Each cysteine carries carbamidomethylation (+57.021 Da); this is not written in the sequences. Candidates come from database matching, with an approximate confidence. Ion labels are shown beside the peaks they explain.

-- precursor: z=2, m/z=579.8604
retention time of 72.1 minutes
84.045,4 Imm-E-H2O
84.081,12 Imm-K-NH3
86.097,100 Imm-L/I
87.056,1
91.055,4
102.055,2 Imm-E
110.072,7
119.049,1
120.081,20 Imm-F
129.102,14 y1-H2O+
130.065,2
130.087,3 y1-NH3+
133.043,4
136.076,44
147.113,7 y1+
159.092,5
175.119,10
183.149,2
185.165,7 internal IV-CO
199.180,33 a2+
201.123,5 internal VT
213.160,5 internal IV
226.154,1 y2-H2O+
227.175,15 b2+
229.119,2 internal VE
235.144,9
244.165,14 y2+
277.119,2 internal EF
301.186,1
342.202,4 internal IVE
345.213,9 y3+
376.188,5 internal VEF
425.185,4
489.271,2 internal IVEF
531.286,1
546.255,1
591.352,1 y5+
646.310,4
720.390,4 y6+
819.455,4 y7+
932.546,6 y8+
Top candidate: IIIVEFVTPK
Match probability: 0.99
Not ruled out: none found
Modifications: none; Formula: C57H95N11O14; Calculated mass: 1157.7060 Da; Precursor mass error: +0.2 ppm; Share of listed intensity explained: 74%

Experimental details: Material from Arabidopsis thaliana was analysed. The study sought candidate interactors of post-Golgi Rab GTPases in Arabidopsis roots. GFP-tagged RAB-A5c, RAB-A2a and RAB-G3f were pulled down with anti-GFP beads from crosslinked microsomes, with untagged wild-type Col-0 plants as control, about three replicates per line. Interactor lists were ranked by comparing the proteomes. Experimental condition: strain: Col-0; material: roots; treatment: naphthyl acetic acid; dose: 5 µM; time: 3 days after treatment (17 days growth); medium: 0.3x Murashige and Skoog, 1% sucrose, liquid; extract: anti-GFP co-immunoprecipitation of crosslinked microsomes. The digest was prepared with trypsin. Instrument for these spectra: Q Exactive.